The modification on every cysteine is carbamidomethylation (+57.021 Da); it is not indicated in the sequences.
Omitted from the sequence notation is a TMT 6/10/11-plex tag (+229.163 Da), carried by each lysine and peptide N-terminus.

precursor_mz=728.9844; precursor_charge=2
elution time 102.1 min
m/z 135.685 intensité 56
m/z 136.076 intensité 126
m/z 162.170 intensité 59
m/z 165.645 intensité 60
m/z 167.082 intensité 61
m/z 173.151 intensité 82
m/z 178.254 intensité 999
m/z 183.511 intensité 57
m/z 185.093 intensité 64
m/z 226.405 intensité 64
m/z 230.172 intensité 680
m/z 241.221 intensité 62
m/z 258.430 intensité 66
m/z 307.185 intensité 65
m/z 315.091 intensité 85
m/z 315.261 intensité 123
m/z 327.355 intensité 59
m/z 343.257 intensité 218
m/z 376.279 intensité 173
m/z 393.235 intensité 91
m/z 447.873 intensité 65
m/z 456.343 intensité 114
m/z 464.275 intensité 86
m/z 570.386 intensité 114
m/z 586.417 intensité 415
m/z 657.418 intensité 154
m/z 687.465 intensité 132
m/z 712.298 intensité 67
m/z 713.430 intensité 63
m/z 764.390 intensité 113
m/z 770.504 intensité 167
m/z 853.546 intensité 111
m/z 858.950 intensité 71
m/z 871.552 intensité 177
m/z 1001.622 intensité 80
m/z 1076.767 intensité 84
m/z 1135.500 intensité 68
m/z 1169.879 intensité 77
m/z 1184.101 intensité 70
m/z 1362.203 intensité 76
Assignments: {"y1 +K": 376.279, "y3 +PL": 586.417, "y4 +T": 687.465, "y7 +NSL": 1001.622, "b1 +L": 343.257, "b2 +I": 456.343, "b3 +N": 570.386, "b4 +S": 657.418, "b5 +L": 770.504, "b6 +T": 871.552, "b6-H2O": 853.546, "a1": 315.261, "tag ion": 230.172}
Candidates, best first:
#1 LINSLTPLK | 99%
Mods: only the fixed ones
Precursor error: +7.7 ppm
Cleavages seen: 7 of 8
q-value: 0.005
Termini: one end was not made by the enzyme
Order taken from the database: P7-L8

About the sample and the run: Sample: Desulfitobacterium hafniense DCB-2. The proteins had been digested by trypsin. Run on Orbitrap Fusion Lumos, fragmented with HCD.